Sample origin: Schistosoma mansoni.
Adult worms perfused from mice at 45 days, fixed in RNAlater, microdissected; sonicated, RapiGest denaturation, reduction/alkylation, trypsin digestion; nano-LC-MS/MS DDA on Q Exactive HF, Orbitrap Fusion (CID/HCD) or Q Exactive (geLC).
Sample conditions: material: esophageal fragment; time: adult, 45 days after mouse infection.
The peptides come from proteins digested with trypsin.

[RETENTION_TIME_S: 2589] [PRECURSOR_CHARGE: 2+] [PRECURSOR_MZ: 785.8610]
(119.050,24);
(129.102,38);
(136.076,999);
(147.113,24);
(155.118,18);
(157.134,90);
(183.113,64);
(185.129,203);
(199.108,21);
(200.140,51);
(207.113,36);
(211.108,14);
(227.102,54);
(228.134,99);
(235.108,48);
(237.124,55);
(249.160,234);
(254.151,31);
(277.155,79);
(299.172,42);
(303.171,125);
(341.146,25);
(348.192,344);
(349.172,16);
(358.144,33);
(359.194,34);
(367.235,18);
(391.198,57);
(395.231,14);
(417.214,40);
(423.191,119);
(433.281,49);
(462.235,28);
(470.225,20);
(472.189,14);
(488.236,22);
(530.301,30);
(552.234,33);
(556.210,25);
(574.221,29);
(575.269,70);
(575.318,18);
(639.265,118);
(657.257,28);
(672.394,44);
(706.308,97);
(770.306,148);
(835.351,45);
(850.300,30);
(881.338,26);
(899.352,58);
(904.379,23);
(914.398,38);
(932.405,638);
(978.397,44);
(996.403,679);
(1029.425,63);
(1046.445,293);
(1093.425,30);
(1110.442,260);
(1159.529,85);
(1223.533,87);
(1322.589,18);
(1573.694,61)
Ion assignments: 147.11 y_1 | 423.19 y_3 | 552.23 y_4 | 639.27 y_5 | 770.31 y_6 | 899.35 y_7 | 996.40 y_8 | 1110.44 y_9 | 1223.53 y_10 | 185.13 b_2 | 348.19 b_3 | 575.32 b_5 | 129.10 y_1-H2O | 359.19 y_3-CH4SO | 488.24 y_4-CH4SO | 575.27 y_5-CH4SO | 706.31 y_6-CH4SO | 835.35 y_7-CH4SO | 881.34 y_7-H2O | 932.41 y_8-CH4SO | 978.40 y_8-H2O | 1046.45 y_9-CH4SO | 1093.43 y_9-NH3 | 1159.53 y_10-CH4SO | 1322.59 y_11-CH4SO | 157.13 a_2 | 199.11 internal PE-CO | 200.14 internal IN-CO | 207.11 internal AY-CO | 227.10 internal PE | 228.13 internal IN | 235.11 internal AY | 249.16 internal YI-CO | 277.16 internal YI | 341.15 internal NPE | 358.14 internal PEM | 391.20 internal YIN | 462.24 internal AYIN | 472.19 internal NPEM | 574.22 internal PEMSE | 136.08 imm. Y
Peptide call: LAYINPEMSEM[Oxidation]EK - 0.99
Chemical formula: C67H107N15O24S2 | Calculated monoisotopic mass: 1569.7055 Da | Bonds covered: 10 of 12 | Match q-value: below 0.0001 | Protein match: Stress-induced-phosphoprotein 1 (G4VPU9) | Location: 133-145 | Taxon: Schistosoma mansoni | Precursor neutral mass: 1569.707 Da